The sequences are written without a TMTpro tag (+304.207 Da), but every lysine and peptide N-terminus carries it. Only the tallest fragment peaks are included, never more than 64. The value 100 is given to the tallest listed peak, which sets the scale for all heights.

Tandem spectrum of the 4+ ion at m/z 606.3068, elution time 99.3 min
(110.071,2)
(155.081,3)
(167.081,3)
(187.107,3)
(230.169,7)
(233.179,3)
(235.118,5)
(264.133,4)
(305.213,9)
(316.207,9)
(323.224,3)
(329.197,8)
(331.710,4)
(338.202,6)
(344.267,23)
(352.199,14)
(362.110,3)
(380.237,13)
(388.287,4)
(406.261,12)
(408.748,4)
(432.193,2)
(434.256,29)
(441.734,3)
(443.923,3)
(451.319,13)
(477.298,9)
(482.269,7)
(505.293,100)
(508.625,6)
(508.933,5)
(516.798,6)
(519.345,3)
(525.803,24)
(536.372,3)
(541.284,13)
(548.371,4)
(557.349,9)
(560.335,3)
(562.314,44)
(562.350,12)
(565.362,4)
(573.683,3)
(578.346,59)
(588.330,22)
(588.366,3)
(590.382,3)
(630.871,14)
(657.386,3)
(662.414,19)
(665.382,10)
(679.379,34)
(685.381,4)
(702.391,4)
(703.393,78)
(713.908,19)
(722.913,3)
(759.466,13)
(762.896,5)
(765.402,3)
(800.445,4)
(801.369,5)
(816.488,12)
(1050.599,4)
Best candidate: TLS[Phospho]DPPS[Phospho]PLPHGPPNK
Conf.: 99%
Next best: none
Precursor mass error: -0.4 ppm; Explained intensity: 38%; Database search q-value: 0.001; Observed mass: 2421.198 Da; Order not fixed by the main ion series: S3-D4, P6-S7, P8-L9, P10-H11
Assignments: 110.071 [imm(H)] | 305.213 [intact tag] | 331.710 [y3++] | 362.110 [internal-PPS[Phospho]] | 380.237 [y4++] | 406.261 [b1] | 408.748 [y5++] | 451.319 [y1] | 508.933 [y11+++] | 519.345 [b2] | 525.803 [y7++] | 541.284 [y12+++] | 565.362 [y2] | 588.366 [b3-H3PO4] | 630.871 [y9++] | 662.414 [y3] | 665.382 [y10-H3PO4++] | 703.393 [b4-H3PO4] | 713.908 [y11-H3PO4++] | 759.466 [y4] | 762.896 [y11++] | 800.445 [b5-H3PO4] | 801.369 [b4] | 816.488 [y5] | 1050.599 [y7]

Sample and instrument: TMT-labelled peptides enriched for phosphopeptides (pS/pT/pY), fractionated, analysed by LC-MS with a 180 min gradient. Sample details: fraction: 1. Enzyme used for proteolysis: trypsin. Fragmentation was carried out by HCD.